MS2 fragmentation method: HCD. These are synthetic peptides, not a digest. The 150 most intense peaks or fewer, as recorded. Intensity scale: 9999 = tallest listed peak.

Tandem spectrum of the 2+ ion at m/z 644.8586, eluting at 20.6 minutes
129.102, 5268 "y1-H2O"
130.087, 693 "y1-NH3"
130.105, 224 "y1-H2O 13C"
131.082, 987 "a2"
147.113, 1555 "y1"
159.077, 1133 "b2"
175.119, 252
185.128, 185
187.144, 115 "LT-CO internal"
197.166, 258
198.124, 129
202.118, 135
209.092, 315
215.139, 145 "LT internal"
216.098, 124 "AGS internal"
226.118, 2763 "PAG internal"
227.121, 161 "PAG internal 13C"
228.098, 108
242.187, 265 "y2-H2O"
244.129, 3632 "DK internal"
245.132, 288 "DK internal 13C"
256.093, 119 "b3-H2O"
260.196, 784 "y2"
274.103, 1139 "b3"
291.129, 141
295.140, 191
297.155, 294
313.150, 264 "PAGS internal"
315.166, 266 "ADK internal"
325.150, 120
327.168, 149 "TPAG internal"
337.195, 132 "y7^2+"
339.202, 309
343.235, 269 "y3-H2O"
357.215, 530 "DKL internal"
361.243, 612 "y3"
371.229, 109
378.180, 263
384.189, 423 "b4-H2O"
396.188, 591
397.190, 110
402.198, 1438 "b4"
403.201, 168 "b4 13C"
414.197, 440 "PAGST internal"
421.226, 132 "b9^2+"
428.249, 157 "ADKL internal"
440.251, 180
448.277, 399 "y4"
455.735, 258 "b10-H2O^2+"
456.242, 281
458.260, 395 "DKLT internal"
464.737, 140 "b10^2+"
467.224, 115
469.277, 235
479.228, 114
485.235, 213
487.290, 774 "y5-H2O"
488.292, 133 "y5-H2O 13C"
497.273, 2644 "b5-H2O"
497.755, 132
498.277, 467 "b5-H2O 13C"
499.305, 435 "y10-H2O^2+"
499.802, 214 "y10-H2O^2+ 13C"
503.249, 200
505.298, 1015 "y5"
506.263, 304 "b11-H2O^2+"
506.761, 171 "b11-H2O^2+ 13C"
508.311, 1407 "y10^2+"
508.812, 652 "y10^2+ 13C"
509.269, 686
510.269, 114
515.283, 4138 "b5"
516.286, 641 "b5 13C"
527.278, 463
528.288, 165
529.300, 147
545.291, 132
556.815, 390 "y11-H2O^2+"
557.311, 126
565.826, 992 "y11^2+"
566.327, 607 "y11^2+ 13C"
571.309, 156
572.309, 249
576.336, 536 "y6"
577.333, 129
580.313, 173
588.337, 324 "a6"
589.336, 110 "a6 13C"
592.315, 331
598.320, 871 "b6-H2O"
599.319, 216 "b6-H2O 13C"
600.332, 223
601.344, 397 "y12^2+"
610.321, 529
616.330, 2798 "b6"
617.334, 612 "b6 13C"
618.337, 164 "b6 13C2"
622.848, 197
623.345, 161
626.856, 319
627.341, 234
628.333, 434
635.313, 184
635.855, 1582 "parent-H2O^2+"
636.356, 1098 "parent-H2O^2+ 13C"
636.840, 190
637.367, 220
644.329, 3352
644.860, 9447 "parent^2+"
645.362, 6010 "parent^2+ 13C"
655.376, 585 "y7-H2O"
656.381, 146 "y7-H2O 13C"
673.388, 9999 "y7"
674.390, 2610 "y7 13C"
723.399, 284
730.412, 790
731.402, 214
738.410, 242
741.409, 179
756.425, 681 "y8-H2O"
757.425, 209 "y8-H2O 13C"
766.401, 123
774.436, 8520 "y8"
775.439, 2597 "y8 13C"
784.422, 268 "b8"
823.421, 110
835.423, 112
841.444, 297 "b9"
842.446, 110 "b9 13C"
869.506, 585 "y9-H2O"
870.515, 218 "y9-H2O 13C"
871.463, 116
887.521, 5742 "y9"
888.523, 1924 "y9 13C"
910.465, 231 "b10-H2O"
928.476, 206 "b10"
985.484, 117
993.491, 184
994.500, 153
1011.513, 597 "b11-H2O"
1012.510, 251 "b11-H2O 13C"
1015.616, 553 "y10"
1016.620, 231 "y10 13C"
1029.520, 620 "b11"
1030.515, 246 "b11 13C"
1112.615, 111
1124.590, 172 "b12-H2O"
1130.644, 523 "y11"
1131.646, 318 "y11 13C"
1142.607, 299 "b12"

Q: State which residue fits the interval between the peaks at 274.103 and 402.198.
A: Here the gap is 128.095, a match for lysine (K) with its residue mass of 128.095.

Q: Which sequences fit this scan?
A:
1. SADKLTPAGSTIK: 99%

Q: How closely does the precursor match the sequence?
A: The mass error is -0.6 ppm, as the calculated m/z is 644.8590.